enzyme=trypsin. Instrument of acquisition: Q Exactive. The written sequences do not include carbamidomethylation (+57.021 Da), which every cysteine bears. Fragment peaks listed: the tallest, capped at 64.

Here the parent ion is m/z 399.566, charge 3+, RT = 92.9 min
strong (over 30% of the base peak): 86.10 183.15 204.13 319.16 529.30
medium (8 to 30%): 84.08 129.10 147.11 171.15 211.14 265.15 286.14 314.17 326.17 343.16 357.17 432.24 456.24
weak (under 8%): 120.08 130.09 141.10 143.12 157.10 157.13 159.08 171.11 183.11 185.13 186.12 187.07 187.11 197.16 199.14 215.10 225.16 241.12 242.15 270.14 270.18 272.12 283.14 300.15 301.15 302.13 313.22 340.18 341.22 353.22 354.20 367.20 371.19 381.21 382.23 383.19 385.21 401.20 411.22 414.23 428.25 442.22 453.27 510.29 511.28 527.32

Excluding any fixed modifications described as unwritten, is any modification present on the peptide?
No.

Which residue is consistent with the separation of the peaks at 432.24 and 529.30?
They sit 97.06 apart, and that matches proline (P) (residue mass 97.05).

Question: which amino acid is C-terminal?
That is lysine (K).

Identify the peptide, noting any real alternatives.
VVDALGIPIDGK, confident, 99%

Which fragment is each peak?
84.08: Imm-K-NH3
86.10: Imm-L/I
129.10: y1-H2O
130.09: y1-NH3
143.12: int(LG-CO)
147.11: y1
157.13: int(AL-CO)
159.08: int(DA-CO)
171.11: int(LG)
171.15: a2
183.15: int(IP-CO)
185.13: int(AL)
186.12: y2-H2O
187.07: int(DA)
187.11: y2-NH3
199.14: b2
204.13: y2
211.14: int(IP)
215.10: int(VD)
242.15: int(ALG)
265.15: y5²⁺
286.14: int(VDA)
300.15: int(DAL)
301.15: y3-H2O
302.13: y3-NH3
314.17: b3
319.16: y3
326.17: int(PID)
357.17: int(DALG)
367.20: b4-H2O
383.19: int(PIDG)
385.21: b4
414.23: y4-H2O
432.24: y4
511.28: y5-H2O
529.30: y5

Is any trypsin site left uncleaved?
Missed sites: 0.